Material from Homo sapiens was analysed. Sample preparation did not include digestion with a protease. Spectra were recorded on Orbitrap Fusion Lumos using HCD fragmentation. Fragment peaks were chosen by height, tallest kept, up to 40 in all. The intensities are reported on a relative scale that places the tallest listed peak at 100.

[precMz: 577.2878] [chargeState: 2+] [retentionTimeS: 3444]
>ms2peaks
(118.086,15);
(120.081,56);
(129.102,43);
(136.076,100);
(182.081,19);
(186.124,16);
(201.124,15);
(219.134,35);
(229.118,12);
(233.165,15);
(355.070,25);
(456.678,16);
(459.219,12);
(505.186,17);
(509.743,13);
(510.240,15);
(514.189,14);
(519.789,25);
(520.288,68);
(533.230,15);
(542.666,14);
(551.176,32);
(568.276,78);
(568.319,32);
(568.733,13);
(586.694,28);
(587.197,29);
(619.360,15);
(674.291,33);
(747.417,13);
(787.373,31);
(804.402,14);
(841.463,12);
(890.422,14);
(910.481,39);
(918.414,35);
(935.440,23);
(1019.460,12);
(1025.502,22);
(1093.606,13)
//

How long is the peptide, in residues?
Its length is 9 residues.

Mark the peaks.
118.086 -> y1 | 136.076 -> Y immonium | 201.124 -> y2-H2O | 219.134 -> y2 | 459.219 -> b7-H2O^2 | 509.743 -> b8-H2O^2 | 510.240 -> b8-H2O^2 13C | 568.276 -> precursor-H2O^2 | 619.360 -> y5 | 674.291 -> b5-NH3 | 747.417 -> y6 | 787.373 -> b6-NH3 | 804.402 -> b6 | 910.481 -> y7 | 918.414 -> b7-NH3 | 935.440 -> b7 | 1019.460 -> b8-NH3 | 1025.502 -> y8

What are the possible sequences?
QDYQRLMTV
Conf.: 0.99

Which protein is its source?
DENN domain-containing protein 5B (DENND5B, Q6ZUT9), residues 301 to 309.

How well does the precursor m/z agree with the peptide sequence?
m/z calculated: 577.2871. Resulting error: +1.1 ppm.

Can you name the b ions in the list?
b6 and b7.

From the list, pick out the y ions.
y1, y2, y5, y6, y7 and y8.